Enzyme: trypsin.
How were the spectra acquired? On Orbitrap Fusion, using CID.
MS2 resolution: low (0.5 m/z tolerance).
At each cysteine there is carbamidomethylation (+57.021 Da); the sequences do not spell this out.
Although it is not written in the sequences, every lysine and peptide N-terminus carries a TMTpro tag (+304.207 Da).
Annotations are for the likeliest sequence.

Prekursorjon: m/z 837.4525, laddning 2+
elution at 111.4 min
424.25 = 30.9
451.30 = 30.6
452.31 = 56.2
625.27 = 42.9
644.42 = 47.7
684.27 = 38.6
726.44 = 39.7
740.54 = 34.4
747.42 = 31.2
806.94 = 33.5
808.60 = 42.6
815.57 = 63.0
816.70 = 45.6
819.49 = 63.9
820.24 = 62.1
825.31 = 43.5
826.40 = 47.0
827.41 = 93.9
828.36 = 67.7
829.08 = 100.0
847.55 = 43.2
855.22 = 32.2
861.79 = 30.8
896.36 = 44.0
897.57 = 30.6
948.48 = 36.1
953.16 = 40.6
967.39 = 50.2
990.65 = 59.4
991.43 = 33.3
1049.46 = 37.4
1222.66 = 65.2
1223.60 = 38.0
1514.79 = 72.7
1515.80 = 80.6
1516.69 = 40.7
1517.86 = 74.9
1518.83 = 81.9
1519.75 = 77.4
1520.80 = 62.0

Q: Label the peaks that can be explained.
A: 827.41: y5; 1222.66: y8; 990.65: y6; 452.31: b1; 847.55: b4; 625.27: y3; 726.44: y4; 684.27: b3; 1049.46: b6; 948.48: b5; 424.25: a1; 451.30: y1

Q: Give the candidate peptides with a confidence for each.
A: FTMYTTSSK
ID confidence: 99%

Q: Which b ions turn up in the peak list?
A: b1, b3, b4, b5 and b6.